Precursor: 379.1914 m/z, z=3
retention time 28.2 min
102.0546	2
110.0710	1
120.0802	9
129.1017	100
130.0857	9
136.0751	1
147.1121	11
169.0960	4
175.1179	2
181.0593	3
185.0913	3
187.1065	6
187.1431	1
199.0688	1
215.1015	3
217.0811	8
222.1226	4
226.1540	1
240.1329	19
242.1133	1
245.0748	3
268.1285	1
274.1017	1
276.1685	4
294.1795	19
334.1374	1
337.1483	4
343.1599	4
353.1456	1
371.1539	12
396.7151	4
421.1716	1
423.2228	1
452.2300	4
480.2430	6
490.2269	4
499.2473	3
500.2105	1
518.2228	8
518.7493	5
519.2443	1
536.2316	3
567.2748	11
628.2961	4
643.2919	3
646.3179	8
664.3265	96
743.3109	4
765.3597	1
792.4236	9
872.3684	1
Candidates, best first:
- VDEKPSGEFK 99%
Modifications: none | Explained intensity: 83% | Bond coverage: 9 of 9 | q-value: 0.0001 | Protein match: L-asparaginase 1 (VC_1995, Q9KQK3) | Residues: 195-204 | Neutral mass: 1134.552 Da
Identified fragments: 102.0546 -> immonium E, 120.0802 -> immonium F, 129.1017 -> y1-H2O, 130.0857 -> y1-NH3, 147.1121 -> y1, 185.0913 -> int. PS, 187.1065 -> a2, 215.1015 -> b2, 217.0811 -> int. DE-CO, 226.1540 -> int. KP, 242.1133 -> int. PSG, 245.0748 -> int. DE, 274.1017 -> int. SGE, 276.1685 -> y2-H2O, 294.1795 -> y2, 334.1374 -> int. GEF, 371.1539 -> int. PSGE, 396.7151 -> y7++, 421.1716 -> int. SGEF, 423.2228 -> y3, 452.2300 -> y8-H2O++, 480.2430 -> y4, 518.2228 -> int. PSGEF, 518.7493 -> y9++, 567.2748 -> y5, 646.3179 -> y6-H2O, 664.3265 -> y6, 792.4236 -> y7

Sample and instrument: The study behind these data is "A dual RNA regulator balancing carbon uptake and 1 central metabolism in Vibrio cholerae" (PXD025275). The specimen is from Vibrio cholerae O1 biovar El Tor str. N16961. Sample details: material: cell lysate immunoprecipitate; genotype: wild type with SPA-tagged vcdP over-expression plasmid; treatment: anti-FLAG pull-down; medium: LB; time: mid-log phase. Digestion protease: trypsin. The fragmentation method was HCD, and the measurements were made on Q Exactive Plus.